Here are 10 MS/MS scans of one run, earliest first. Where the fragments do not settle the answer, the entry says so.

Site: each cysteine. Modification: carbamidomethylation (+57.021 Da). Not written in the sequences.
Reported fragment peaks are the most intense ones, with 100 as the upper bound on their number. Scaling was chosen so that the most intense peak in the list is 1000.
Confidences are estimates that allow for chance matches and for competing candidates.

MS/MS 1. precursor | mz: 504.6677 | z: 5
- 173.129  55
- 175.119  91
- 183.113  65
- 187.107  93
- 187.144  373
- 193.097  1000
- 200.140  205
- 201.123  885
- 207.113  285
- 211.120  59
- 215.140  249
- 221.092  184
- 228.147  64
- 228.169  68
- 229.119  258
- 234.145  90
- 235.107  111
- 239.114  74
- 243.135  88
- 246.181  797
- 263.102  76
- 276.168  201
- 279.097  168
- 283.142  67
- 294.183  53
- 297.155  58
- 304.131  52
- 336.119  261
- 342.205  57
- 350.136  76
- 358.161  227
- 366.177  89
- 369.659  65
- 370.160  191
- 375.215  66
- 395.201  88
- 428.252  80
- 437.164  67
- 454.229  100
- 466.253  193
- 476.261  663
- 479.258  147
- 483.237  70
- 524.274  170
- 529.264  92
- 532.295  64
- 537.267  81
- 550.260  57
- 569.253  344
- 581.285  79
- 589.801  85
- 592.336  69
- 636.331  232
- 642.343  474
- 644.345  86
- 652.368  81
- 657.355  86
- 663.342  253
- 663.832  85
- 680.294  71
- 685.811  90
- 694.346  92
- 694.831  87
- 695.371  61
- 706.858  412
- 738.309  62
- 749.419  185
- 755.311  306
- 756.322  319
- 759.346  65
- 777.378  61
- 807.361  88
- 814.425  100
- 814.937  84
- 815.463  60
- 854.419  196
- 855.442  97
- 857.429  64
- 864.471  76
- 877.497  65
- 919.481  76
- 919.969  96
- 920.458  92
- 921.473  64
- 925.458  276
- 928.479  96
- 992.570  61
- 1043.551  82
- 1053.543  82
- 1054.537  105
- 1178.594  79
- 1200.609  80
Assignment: not identified

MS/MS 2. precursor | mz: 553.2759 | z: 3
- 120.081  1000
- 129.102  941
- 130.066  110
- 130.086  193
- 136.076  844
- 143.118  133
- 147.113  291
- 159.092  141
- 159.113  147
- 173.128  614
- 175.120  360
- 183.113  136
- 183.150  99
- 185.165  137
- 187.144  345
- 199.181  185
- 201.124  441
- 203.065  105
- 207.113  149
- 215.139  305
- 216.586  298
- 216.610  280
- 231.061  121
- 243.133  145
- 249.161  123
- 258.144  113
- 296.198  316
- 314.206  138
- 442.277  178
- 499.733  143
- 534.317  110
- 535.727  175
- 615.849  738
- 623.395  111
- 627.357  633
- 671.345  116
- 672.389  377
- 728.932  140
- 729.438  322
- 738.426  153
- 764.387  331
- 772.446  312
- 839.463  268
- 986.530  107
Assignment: DDAQEIFTDVHIVR
Confidence: 0.90
PTMs: none
Calculated mass: 1656.8107 Da
Protein's organism: Streptococcus mutans
Peak assignments: y1 = 175.120 | y5 = 623.395 | y6 = 738.426 | y7 = 839.463 | y8 = 986.530 | b2 = 231.061 | a2 = 203.065 | imm F = 120.081

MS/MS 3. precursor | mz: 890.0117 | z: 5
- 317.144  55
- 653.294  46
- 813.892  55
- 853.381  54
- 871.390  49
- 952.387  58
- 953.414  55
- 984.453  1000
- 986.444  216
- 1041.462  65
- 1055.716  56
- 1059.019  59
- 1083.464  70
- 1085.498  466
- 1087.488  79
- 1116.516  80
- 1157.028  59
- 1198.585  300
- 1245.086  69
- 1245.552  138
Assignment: none found

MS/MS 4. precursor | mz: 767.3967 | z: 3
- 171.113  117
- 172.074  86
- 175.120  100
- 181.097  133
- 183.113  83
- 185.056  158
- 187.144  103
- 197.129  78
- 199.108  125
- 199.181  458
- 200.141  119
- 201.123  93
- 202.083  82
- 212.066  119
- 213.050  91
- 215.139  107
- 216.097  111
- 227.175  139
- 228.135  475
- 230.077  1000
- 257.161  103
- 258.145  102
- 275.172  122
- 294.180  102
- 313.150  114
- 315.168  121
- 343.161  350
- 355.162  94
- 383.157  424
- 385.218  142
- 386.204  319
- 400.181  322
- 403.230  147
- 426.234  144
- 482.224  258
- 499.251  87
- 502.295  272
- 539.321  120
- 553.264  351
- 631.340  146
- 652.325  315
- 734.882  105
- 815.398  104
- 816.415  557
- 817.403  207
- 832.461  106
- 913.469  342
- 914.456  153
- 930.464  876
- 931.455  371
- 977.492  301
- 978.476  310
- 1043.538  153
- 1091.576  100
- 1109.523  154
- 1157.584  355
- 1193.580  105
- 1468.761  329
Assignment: unidentified

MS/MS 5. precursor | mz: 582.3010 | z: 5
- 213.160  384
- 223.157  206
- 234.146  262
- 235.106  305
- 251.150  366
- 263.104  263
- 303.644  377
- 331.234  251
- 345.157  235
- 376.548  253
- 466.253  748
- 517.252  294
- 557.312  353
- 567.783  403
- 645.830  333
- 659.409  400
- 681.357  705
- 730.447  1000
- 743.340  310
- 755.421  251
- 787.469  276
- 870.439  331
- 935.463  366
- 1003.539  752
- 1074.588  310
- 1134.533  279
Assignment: unknown

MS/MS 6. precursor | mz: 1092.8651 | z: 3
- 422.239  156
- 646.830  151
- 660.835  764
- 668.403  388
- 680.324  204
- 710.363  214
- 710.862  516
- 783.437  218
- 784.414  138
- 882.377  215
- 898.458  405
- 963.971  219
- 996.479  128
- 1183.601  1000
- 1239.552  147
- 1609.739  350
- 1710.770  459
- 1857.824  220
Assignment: no reliable match

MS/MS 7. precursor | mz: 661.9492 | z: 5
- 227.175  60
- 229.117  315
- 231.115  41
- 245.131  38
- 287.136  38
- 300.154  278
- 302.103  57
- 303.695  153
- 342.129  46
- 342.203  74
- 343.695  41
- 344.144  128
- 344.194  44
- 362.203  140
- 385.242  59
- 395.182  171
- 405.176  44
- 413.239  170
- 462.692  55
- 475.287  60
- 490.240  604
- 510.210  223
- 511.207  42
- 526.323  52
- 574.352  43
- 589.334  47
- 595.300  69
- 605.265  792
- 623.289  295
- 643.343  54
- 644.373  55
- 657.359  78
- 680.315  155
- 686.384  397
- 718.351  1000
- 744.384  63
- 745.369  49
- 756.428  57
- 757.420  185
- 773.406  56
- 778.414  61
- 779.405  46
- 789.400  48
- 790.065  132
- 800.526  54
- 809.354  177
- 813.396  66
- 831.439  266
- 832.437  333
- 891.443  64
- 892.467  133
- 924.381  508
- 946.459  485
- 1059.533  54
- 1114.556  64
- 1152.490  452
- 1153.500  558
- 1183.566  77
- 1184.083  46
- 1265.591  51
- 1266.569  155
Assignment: unassigned
Part of the spectrum fits: AHWDLGEDLDILDWER [z=3] - b3 = 395.182 | y3 = 490.240 | b4 = 510.210 | y4 = 605.265 | b6 = 680.315 | y5 = 718.351 | b7 = 809.354 | y6 = 831.439 | b8 = 924.381 | y7 = 946.459 | b10 = 1152.490

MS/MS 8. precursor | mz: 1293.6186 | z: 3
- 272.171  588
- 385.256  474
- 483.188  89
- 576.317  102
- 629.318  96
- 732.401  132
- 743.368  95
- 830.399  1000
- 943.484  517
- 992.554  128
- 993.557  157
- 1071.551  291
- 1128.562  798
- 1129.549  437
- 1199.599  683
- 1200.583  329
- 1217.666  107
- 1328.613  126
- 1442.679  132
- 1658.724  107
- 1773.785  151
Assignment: unidentified

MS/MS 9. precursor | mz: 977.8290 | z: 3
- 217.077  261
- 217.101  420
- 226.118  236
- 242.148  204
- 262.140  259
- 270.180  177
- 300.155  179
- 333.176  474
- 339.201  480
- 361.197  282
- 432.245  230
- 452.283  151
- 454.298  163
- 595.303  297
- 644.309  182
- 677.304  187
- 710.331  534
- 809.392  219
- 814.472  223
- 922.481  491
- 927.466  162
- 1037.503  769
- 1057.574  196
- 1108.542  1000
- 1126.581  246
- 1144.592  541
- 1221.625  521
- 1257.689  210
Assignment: unidentified

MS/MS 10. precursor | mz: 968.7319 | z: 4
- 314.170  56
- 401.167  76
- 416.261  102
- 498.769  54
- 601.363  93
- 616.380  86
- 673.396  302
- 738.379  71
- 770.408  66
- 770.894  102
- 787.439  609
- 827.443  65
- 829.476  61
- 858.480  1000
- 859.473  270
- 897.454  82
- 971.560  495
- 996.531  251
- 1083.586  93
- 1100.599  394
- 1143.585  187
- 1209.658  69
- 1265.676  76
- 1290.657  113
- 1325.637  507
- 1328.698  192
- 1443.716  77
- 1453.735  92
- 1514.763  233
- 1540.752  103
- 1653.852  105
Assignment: no peptide assigned

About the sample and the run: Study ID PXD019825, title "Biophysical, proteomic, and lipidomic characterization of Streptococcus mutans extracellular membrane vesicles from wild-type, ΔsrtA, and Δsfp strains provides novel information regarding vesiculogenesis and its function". Species of origin: Streptococcus mutans serotype C. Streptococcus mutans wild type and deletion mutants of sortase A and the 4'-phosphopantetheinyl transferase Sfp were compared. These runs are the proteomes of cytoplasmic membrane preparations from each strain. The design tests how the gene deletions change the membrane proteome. Recorded for this sample: material: cytoplasmic membrane; medium: Terleckyj defined medium; genotype: srtA deletion. enzyme=trypsin. The measurements were made on Q Exactive HF.